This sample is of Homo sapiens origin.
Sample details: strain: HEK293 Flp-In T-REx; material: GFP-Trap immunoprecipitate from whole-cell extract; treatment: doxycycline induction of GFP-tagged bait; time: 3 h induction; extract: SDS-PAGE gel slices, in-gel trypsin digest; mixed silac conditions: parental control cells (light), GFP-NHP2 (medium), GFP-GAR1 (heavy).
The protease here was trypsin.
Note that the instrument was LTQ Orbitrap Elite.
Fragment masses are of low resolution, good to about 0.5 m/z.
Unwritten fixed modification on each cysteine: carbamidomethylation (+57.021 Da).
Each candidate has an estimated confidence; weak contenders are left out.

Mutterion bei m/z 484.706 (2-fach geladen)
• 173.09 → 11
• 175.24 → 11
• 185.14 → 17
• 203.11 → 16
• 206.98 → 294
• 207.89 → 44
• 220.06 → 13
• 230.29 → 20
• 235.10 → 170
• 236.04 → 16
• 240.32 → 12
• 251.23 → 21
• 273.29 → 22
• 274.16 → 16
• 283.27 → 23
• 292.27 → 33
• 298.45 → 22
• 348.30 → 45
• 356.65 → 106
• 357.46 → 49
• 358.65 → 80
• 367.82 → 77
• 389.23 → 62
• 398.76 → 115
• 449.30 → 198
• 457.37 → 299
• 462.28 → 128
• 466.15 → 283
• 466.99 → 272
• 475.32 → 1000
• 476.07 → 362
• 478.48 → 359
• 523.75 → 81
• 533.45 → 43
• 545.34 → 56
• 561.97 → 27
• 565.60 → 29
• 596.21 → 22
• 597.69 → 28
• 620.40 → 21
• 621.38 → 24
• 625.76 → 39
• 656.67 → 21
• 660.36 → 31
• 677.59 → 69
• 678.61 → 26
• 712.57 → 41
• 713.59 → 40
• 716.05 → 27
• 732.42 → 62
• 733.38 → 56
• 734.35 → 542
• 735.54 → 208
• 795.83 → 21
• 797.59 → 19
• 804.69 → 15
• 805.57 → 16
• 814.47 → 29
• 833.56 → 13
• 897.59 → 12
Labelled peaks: {"533.45": "y(4)", "620.40": "y(5) +S", "734.35": "y(7) +GG", "367.82": "y(7)(2+)", "449.30": "y(8)(2+) +Y", "235.10": "b(2) +AY", "292.27": "b(3) +G", "814.47": "b(8)", "660.36": "y(6)-NH3", "206.98": "a(2)", "475.32": "precursor-H2O(2+)", "735.54": "y(7) isotope"}
Candidate: AYGGSM(ox)CAK(+8)
Confidence in the match: 0.99
Alternatives: -
Elemental formula: C32[13C]6H61N9[15N]2O14S2
Source protein: Large ribosomal subunit protein eL34 (RPL34, P49207)
Residues: 77-85